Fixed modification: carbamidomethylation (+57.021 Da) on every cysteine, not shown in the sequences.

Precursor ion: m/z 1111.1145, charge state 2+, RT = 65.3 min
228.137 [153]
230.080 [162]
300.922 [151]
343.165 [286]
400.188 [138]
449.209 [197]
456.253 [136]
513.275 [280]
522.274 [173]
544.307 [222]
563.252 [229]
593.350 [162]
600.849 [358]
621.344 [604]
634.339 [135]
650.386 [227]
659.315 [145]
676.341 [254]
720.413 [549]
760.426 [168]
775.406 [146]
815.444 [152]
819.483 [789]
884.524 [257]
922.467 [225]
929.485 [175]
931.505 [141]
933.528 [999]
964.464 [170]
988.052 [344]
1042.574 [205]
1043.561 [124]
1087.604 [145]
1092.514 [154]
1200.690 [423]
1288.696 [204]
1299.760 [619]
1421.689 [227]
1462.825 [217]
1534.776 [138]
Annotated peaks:
922.467: y8
1288.696: y12
522.274: b5
621.344: b6 +V
720.413: b7 +V
819.483: b8 +V
933.528: b9 +N
1087.604: b11 +PG
544.307: b11^2
1200.690: b12 +L
600.849: b12^2
1299.760: b13 +V
650.386: b13^2
1462.825: b14 +Y
760.426: b15^2 +G
931.505: b18^2 +LDN
988.052: b19^2 +I
456.253: y4-18
593.350: a6
228.137: int NI
230.080: int DN
343.165: int LDN
400.188: int GLDN
449.209: int YGLD
Hits:
1) LGVDHVVVNPGLVYGLDNILD - 0.99
Chemical formula: C101H161N25O31 | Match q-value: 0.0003 | Observed mass: 2220.214 Da
Another precursor seems to contribute: VFGGLTLLDTLQSQDGMASLR [z=2] - y6 634.339, y9 964.464, y13 1421.689, y14 1534.776

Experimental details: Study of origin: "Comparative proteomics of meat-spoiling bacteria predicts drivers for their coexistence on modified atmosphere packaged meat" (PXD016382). The sample: material: bacterial cells; medium: meat simulation medium; time: exponential growth phase. Enzyme: trypsin. The spectra come from Q Exactive HF-X, and fragmentation was by HCD.